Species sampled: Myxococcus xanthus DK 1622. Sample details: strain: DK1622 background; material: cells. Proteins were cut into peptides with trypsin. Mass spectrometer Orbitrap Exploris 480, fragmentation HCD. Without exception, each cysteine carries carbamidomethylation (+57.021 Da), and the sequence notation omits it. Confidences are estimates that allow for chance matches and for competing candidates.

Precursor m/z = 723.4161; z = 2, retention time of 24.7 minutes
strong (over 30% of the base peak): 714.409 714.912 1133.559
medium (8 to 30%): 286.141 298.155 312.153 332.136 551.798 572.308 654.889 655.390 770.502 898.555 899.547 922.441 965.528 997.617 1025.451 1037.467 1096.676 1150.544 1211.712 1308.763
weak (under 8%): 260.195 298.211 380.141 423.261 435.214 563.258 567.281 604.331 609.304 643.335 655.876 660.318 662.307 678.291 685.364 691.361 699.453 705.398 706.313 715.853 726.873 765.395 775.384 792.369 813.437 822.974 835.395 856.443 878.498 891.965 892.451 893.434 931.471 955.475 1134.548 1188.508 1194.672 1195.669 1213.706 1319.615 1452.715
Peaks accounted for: y_6 (699.453) | y_7 (770.502) | y_8 (898.555) | y_9 (997.617) | y_10 (1096.676) | y_11 (1211.712) | y_12 (1308.763) | y_12(2+) (654.889) | y_11-17 (1194.672) | b_3-18 (332.136) | parent-18(2+) (714.409) | parent-17(2+) (714.912) | internal PDV (312.153) | y_12(2+) 13C (655.390) | y_11-17 13C (1195.669)
Leading candidate: HPDVVQAAVLLQR, confident
Formula: C64H108N20O18
Error: +1.8 ppm
Matched intensity: 51%
From protein: Non-ribosomal peptide synthetase (MXAN_4296, Q1D4F2)
Location: 956-968
Precursor neutral mass: 1444.818 Da
Residues the ladder does not order: A8-R13